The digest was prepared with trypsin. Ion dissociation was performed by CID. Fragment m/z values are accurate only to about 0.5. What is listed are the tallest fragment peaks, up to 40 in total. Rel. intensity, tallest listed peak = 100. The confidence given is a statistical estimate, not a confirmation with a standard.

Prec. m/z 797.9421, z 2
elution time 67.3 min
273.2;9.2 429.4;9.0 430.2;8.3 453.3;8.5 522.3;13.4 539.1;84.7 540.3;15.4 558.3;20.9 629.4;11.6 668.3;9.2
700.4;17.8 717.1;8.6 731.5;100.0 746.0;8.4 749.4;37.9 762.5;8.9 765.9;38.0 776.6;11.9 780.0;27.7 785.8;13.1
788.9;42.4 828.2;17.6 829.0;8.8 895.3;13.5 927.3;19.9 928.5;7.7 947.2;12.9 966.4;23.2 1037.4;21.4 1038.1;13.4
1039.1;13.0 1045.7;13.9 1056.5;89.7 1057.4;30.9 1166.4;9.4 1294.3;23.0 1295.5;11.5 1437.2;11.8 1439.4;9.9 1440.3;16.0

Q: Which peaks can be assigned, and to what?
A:
mz,ion
273.2,a1
539.1,y5
558.3,b3
629.4,b4
668.3,y6
700.4,b5
788.9,precursor-H2O^2
828.2,b7
829.0,b7 isotope
895.3,y9
927.3,b8
966.4,y10
1037.4,y11
1056.5,b9
1057.4,b9 isotope
1166.4,y12
1294.3,y13
1295.5,y13 isotope

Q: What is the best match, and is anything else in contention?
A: {"(tmt)-AQEAAGAVEGPLPR": "99%"}

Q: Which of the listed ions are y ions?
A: y5, y6, y9, y10, y11, y12 and y13.

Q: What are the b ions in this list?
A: b3, b4, b5, b7, b8 and b9.